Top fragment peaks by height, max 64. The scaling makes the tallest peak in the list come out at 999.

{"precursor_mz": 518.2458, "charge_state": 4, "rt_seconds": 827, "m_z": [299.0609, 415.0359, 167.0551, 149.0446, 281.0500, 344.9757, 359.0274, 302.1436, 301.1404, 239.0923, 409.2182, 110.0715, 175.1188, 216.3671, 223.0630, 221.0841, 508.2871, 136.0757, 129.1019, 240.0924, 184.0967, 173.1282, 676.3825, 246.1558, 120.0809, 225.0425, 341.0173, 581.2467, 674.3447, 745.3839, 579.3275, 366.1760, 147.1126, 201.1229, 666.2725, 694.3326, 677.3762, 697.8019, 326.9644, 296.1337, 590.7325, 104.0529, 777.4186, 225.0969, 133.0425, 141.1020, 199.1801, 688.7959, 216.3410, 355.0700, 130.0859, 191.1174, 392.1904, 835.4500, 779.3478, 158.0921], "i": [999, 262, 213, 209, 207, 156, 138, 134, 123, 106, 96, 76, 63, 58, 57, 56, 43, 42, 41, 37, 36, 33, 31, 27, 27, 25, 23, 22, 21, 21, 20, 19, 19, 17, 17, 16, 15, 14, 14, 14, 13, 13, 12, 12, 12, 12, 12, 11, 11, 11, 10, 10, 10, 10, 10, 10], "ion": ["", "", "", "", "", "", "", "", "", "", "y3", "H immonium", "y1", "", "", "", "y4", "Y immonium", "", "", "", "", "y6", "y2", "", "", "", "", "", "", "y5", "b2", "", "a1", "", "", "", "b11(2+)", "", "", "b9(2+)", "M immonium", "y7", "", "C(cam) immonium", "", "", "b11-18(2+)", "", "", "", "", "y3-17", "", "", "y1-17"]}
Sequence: K(+100.02)HNNC(+57.02)MASHLTPAVYAR (0.90)
PTMs: succinylation on K1 and carbamidomethylation on C5 | Calculated mass: 2068.9571 Da | Share of listed intensity explained: 14% | Cleavages seen: 9 of 16 | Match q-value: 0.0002 | Stretches of unproven order: K1-H2, N3-H9

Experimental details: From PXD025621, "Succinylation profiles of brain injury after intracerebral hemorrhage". Source species: Mus musculus. The sample: strain: C57BL/6; material: brain tissue; treatment: sham (saline injection); time: 3 days after surgery; extract: succinyllysine-enriched peptides. Digestion: trypsin. Instrument = Q Exactive HF; fragmentation = HCD.